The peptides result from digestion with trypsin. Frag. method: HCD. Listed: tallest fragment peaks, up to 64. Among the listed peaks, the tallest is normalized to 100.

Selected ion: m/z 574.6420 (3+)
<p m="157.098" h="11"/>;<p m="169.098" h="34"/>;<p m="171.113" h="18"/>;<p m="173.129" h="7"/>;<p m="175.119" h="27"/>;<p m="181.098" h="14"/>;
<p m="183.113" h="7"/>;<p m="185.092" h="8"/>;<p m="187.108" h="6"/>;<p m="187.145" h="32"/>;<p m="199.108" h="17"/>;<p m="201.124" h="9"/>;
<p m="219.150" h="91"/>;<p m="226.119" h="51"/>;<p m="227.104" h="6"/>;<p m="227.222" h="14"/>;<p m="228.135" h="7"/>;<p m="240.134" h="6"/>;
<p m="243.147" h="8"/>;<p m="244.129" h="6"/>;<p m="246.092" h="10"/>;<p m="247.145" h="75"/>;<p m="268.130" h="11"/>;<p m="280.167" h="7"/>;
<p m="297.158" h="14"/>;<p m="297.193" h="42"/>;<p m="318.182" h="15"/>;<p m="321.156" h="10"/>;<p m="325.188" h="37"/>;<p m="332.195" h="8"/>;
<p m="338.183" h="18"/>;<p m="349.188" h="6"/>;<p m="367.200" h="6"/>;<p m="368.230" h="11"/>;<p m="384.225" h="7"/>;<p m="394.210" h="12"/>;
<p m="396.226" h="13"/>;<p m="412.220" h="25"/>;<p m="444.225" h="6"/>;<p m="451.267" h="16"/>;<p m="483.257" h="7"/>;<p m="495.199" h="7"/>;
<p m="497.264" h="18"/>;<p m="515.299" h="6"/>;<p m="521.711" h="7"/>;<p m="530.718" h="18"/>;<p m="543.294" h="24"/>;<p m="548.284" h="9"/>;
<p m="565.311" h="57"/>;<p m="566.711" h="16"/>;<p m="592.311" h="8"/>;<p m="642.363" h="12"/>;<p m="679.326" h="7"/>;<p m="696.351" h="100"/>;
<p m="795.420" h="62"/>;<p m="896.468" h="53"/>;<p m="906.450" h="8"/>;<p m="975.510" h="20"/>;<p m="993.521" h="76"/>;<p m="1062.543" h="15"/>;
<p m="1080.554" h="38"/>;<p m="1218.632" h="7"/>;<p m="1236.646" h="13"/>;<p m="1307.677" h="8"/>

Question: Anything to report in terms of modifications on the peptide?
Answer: The answer is no.

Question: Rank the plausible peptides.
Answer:
#1 VFAPAGVSPTVMNLYR [0.99]

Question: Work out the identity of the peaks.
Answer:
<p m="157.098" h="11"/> int GV;<p m="169.098" h="34"/> int AP;<p m="171.113" h="18"/> int PT-CO;<p m="173.129" h="7"/> int TV-CO;<p m="175.119" h="27"/> y1;<p m="181.098" h="14"/> int PT-H2O;
<p m="183.113" h="7"/> int TV-H2O;<p m="185.092" h="8"/> int SP;<p m="187.108" h="6"/> int VS;<p m="187.145" h="32"/> none;<p m="199.108" h="17"/> int PT;<p m="201.124" h="9"/> int TV;
<p m="219.150" h="91"/> a2;<p m="226.119" h="51"/> int PAG;<p m="227.104" h="6"/> none;<p m="227.222" h="14"/> none;<p m="228.135" h="7"/> int NL;<p m="240.134" h="6"/> int APA;
<p m="243.147" h="8"/> none;<p m="244.129" h="6"/> int GVS;<p m="246.092" h="10"/> int MN;<p m="247.145" h="75"/> b2;<p m="268.130" h="11"/> none;<p m="280.167" h="7"/> none;
<p m="297.158" h="14"/> int APAG;<p m="297.193" h="42"/> none;<p m="318.182" h="15"/> b3;<p m="321.156" h="10"/> y2-NH3;<p m="325.188" h="37"/> int PAGV;<p m="332.195" h="8"/> none;
<p m="338.183" h="18"/> y2;<p m="349.188" h="6"/> none;<p m="367.200" h="6"/> none;<p m="368.230" h="11"/> none;<p m="384.225" h="7"/> none;<p m="394.210" h="12"/> none;
<p m="396.226" h="13"/> none;<p m="412.220" h="25"/> int PAGVS;<p m="444.225" h="6"/> none;<p m="451.267" h="16"/> y3;<p m="483.257" h="7"/> none;<p m="495.199" h="7"/> none;
<p m="497.264" h="18"/> y8(2+);<p m="515.299" h="6"/> a6;<p m="521.711" h="7"/> none;<p m="530.718" h="18"/> none;<p m="543.294" h="24"/> b6;<p m="548.284" h="9"/> y4-NH3;
<p m="565.311" h="57"/> y4;<p m="566.711" h="16"/> none;<p m="592.311" h="8"/> none;<p m="642.363" h="12"/> b7;<p m="679.326" h="7"/> y5-NH3;<p m="696.351" h="100"/> y5;
<p m="795.420" h="62"/> y6;<p m="896.468" h="53"/> y7;<p m="906.450" h="8"/> none;<p m="975.510" h="20"/> y8-H2O;<p m="993.521" h="76"/> y8;<p m="1062.543" h="15"/> y9-H2O;
<p m="1080.554" h="38"/> y9;<p m="1218.632" h="7"/> y11-H2O;<p m="1236.646" h="13"/> y11;<p m="1307.677" h="8"/> y12